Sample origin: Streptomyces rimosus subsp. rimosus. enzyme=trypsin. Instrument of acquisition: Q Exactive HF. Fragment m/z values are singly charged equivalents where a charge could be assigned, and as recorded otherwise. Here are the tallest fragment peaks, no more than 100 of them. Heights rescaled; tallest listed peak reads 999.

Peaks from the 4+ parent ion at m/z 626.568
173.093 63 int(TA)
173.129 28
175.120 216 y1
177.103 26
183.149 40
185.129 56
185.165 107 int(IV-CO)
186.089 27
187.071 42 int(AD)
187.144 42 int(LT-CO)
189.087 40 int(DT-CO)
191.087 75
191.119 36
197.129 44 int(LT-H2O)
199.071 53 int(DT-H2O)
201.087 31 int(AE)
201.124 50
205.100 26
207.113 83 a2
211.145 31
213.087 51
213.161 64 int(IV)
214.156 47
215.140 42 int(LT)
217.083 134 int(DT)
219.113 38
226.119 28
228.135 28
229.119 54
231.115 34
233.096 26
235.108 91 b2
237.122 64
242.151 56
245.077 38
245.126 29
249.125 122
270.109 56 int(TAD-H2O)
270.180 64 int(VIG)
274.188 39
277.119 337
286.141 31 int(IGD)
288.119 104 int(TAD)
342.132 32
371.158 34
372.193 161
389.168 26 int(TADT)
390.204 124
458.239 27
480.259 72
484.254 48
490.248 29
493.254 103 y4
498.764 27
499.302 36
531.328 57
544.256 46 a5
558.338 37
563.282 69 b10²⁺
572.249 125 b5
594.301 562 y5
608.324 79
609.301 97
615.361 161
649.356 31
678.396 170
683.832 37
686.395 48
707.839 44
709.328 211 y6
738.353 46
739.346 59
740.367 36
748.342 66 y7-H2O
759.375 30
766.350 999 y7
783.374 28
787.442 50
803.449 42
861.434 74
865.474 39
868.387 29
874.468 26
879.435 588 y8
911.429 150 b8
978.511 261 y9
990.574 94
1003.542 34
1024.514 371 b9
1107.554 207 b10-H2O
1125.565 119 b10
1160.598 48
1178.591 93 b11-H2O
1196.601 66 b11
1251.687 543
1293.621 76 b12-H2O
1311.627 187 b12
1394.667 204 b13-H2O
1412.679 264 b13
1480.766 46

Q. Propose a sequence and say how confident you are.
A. YAEAHPELLTADTIVIGDTGNFR
Probability: 99%
Alternative assignments: none close

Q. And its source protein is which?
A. Succinyl-diaminopimelate desuccinylase (dapE5, A0ABY3ZD73), residues 166 to 188.

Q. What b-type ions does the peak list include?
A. b2, b5, b8, b9, b10, b11, b12 and b13.